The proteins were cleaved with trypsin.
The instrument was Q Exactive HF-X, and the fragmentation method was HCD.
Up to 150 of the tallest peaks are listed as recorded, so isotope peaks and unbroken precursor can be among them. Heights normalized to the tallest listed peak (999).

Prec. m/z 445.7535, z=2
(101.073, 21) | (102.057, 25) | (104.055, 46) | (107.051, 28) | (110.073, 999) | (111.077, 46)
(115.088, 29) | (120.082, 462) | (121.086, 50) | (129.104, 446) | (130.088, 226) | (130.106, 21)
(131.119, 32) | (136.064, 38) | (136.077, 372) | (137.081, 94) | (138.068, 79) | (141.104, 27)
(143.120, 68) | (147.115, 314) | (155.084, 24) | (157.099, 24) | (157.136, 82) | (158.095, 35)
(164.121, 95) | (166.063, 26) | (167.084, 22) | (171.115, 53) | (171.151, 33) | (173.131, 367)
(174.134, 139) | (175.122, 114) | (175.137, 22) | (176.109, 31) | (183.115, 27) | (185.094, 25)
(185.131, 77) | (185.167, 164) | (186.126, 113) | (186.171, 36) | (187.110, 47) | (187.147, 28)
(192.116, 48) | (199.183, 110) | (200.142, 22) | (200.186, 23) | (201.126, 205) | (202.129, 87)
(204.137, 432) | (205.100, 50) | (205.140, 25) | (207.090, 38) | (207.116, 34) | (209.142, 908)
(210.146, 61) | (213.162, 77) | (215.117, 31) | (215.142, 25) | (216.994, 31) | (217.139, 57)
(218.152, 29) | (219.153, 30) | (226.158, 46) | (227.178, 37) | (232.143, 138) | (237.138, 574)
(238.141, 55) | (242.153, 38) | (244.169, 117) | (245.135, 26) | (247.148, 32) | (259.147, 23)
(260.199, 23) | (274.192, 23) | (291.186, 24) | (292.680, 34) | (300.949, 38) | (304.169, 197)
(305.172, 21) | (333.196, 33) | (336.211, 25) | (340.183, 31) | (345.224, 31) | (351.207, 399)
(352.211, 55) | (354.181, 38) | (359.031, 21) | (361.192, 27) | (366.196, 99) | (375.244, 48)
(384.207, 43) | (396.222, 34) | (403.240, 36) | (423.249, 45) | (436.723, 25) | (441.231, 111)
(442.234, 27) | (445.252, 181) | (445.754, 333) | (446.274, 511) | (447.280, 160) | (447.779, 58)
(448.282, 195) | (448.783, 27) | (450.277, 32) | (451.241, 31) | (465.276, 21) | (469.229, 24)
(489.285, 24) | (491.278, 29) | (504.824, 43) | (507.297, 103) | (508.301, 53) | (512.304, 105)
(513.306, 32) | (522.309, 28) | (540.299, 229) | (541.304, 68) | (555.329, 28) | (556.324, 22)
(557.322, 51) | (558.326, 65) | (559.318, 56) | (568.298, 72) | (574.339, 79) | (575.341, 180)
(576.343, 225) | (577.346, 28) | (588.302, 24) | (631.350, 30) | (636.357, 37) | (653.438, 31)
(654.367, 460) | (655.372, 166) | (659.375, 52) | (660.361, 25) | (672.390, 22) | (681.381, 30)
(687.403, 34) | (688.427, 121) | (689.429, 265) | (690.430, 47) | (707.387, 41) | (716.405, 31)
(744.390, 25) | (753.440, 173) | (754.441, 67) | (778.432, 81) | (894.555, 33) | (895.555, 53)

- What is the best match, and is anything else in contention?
  HVFGVFGK - 0.99

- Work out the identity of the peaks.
  110.073 = Imm-H; 111.077 = Imm-H isotope; 120.082 = Imm-F; 121.086 = Imm-F isotope; 129.104 = y1-H2O; 130.088 = y1-NH3; 130.106 = y1-H2O isotope; 147.115 = y1; 157.099 = internal-GV; 186.126 = y2-H2O; 187.110 = y2-NH3; 204.137 = y2; 205.100 = internal-FG; 205.140 = y2 isotope; 209.142 = a2; 210.146 = a2 isotope; 219.153 = internal-VF-CO; 237.138 = b2; 238.141 = b2 isotope; 247.148 = internal-VF; 304.169 = internal-VFG; 305.172 = internal-VFG isotope; 333.196 = y3-H2O; 351.207 = y3; 352.211 = y3 isotope; 361.192 = internal-GVFG; 366.196 = b3-H2O; 384.207 = b3; 403.240 = internal-VFGV; 441.231 = b4; 442.234 = b4 isotope; 445.754 = p++; 450.277 = y4; 451.241 = internal-FGVF; 507.297 = y5; 508.301 = y5 isotope; 512.304 = a5; 513.306 = a5 isotope; 540.299 = b5; 541.304 = b5 isotope; 654.367 = y6; 655.372 = y6 isotope; 744.390 = b7; 753.440 = y7; 754.441 = y7 isotope